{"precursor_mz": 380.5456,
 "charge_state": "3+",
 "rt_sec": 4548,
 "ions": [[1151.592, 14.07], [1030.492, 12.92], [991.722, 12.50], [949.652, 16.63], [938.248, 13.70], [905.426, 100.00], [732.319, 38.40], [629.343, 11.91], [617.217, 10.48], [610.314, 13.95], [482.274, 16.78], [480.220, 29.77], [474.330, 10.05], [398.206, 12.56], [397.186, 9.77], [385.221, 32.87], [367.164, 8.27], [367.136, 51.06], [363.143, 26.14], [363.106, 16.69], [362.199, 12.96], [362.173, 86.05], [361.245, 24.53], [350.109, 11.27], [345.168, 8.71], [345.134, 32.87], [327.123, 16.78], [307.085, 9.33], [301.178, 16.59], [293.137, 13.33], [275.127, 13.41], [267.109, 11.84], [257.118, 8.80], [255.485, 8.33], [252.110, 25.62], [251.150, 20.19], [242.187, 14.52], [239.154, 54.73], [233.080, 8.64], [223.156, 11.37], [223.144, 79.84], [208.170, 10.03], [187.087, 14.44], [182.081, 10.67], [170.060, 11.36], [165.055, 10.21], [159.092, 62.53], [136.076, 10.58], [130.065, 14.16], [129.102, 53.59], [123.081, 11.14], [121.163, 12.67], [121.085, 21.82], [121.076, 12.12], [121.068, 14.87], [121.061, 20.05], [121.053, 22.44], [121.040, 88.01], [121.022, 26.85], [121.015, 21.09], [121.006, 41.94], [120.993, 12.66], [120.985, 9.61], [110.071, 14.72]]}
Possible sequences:
- NHDIWIKTL	0.99
Modifications: none | Elemental formula: C53H82N14O14 | Calculated mass: 1138.6135 Da | Precursor mass error: +1.3 ppm | Share of listed intensity explained: 16% | Bonds covered: 5 of 8 | Protein: Serine-protein kinase ATM (ATM, Q13315) | Measured neutral mass: 1138.615 Da | Stretches of unproven order: N1-H2, K7-L9
Annotated peaks: immonium H 110.07, immonium W 159.09, b(2) 252.11, b(3)-17 350.11, y(3) 361.25, b(3) 367.14, y(4) 474.33, b(4) 480.22

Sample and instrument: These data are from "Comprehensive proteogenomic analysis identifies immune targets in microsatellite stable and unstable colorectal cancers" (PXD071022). Taxon: Homo sapiens. The sample: material: primary tumor tissue (colon); clinical group: colorectal adenocarcinoma; extract: HLA class I peptides (W6/32 immunoprecipitation). Was there a digestion step? No, the peptides were measured without protease treatment. Spectrometer: Orbitrap Ascend.